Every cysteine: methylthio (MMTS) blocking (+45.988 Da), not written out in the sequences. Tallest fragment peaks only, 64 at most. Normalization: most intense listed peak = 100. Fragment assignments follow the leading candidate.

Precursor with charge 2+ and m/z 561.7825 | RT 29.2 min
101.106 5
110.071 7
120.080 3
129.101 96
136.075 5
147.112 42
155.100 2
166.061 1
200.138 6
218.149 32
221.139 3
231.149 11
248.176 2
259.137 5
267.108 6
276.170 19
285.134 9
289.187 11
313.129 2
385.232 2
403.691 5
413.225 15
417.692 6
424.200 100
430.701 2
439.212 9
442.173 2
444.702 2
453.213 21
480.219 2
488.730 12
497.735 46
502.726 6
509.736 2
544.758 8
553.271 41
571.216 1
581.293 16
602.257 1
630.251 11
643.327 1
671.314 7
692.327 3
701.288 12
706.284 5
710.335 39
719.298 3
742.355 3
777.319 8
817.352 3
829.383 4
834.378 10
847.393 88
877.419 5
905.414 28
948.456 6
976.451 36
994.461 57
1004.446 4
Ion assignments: 147.112 -> y1+ +K, 218.149 -> y2+ +A, 289.187 -> y3+ +A, 581.293 -> y5+ +EY, 710.335 -> y6+ +E, 847.393 -> y7+ +H, 424.200 -> y7++, 994.461 -> y8+ +F, 497.735 -> y8++, 276.170 -> b2+ +KF, 413.225 -> b3+ +H, 671.314 -> b5+ +EE, 834.378 -> b6+ +Y, 417.692 -> b6++, 905.414 -> b7+ +A, 453.213 -> b7++, 976.451 -> b8+ +A, 488.730 -> b8++, 129.101 -> y1-H2O+, 200.138 -> y2-H2O+, 692.327 -> y6-H2O+, 829.383 -> y7-H2O+, 817.352 -> b6-NH3+, 444.702 -> b7-NH3++, 480.219 -> b8-NH3++, 101.106 -> a1+, 248.176 -> a2+, 385.232 -> a3+, 877.419 -> a7+, 948.456 -> a8+, 553.271 -> precursor-NH3++, 267.108 -> HE internal, 285.134 -> FH internal, 110.071 -> imm(H), 120.080 -> imm(F), 136.075 -> imm(Y)
ID: KFHEEYAAK (0.99)
Mods: none; Chemical formula: C52H75N13O15; Monoisotopic mass: 1121.5506 Da; Precursor mass error: -0.1 ppm; Cleavages seen: 8 of 8; Source protein: SnoaL-like domain-containing protein (HPBE_LOCUS351, A0A183F2I9); Position in protein: 74-82; Stretches of unproven order: none

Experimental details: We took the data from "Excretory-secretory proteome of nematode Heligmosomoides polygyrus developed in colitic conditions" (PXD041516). The analysed material came from Heligmosomoides polygyrus bakeri. Recorded for this sample: material: excretory-secretory products; time: L4 stage (6 days post infection). The digesting enzyme was trypsin. Acquisition instrument: LTQ Orbitrap Elite.